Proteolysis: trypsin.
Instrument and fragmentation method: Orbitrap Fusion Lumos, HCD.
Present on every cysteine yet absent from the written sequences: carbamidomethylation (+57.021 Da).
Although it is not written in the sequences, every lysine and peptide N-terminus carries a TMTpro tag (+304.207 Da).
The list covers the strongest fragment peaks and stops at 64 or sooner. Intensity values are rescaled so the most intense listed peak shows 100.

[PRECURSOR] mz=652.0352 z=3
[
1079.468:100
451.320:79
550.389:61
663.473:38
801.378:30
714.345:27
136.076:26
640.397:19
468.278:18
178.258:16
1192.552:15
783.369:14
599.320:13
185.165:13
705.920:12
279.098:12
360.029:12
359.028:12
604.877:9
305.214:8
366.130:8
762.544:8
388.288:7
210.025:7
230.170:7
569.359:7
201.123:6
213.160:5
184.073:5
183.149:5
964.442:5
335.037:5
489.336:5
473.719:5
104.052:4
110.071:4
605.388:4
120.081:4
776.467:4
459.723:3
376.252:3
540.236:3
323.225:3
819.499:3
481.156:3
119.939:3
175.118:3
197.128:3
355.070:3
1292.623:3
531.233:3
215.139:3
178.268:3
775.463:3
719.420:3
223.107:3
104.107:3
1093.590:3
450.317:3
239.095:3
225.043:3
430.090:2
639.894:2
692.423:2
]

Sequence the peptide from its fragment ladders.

Precursor m/z = 652.0352, charge = 3+, neutral mass = 1953.084 Da.

From a start of water plus a proton (19.018), the y ions read from the C-terminal end:
y1 451.320: +432.302 = K(+304.21)
y2 550.389: +99.069 = V
y3 663.473: +113.084 = L/I
y4 762.544: +99.071 = V
Step from the final y ion to the whole peptide (MH+): 1191.55 = a gap that this step does not resolve

b ions read from the N-terminal end; the starting point is a proton (1.007):
b1 468.278: +467.271 = Y with the terminal +304.21
b2 599.320: +131.042 = M
b3 714.345: +115.025 = D
b4 801.378: +87.033 = S
b5 964.442: +163.064 = Y
b6 1079.468: +115.026 = D
b7 1192.552: +113.084 = L/I

It matches YMDSYDIVLVK, which is 1953.078 Da by calculation. Caveat: nothing in these steps tells L from I.

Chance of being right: 99%
Interpreted peaks: 1079.468 is b6; 451.320 is y1; 550.389 is y2; 663.473 is y3; 801.378 is b4; 714.345 is b3; 136.076 is imm Y; 468.278 is b1; 1192.552 is b7; 783.369 is b4-H2O; 599.320 is b2; 185.165 is int(IV-CO); 279.098 is int(YD); 305.214 is tag ion; 366.130 is int(DSY); 762.544 is y4; 213.160 is int(IV); 964.442 is b5; 104.052 is imm M; 481.156 is int(DSYD)